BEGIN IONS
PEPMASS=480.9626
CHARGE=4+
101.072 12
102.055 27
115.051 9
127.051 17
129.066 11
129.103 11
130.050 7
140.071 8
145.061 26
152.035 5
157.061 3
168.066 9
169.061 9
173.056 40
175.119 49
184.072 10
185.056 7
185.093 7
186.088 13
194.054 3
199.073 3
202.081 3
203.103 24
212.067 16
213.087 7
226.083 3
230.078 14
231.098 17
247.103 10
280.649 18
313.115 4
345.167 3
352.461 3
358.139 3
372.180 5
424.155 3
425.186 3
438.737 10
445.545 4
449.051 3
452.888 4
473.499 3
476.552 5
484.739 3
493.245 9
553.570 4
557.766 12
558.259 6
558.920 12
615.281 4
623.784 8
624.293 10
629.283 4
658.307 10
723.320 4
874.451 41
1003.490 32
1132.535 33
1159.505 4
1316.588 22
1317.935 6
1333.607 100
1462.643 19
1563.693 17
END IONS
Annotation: y1 175.12, y4++ 280.65, y5++ 345.17, y7 874.45, y8 1003.49, y9 1132.54, y10++ 623.78, y11 1333.61, y12 1462.64, y13 1563.69, b2 173.06, b3 230.08, b4 358.14, y8-H2O++ 493.25, y9-H2O++ 557.77, y9-NH3++ 558.26, y10-NH3++ 615.28, y11-NH3 1316.59, y11-H2O++ 658.31, y12-NH3++ 723.32, b3-H2O 212.07, a2 145.06, a3 202.08, internal GG 115.05, internal GQ 186.09, internal TE-CO 203.10, internal TE-H2O 213.09, internal TE 231.10, imm. Q 101.07, imm. E 102.06
Proposed sequence: DGGQTESNEEGKENRDR
Probability: 0.99
Mods: none
Precursor error: +0.4 ppm
Bonds covered: 12 of 16
Source protein: Ubiquitin-associated protein 2-like (UBAP2L, Q14157)
Measured neutral mass: 1919.821 Da
Residues the ladder does not order: D1-G2, G11-K12, N14-D16

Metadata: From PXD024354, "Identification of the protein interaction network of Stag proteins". This one is from Homo sapiens. The study maps chromatin-bound STAG1 (SA1) interaction partners in HCT116 cells with and without acute auxin-induced RAD21 (cohesin) degradation. SA1 immunoprecipitations from untreated, auxin-treated, control siRNA and SA1 siRNA cells, plus IgG mock pulldowns, were compared by label-free quantification in three biological replicates. Sample conditions: strain: HCT116 RAD21-mAID-mClover OsTIR1; material: chromatin-bound protein immunoprecipitate. Enzyme used for proteolysis: trypsin. Data acquired on Q Exactive. Note that fragments of known charge are reported as if singly charged.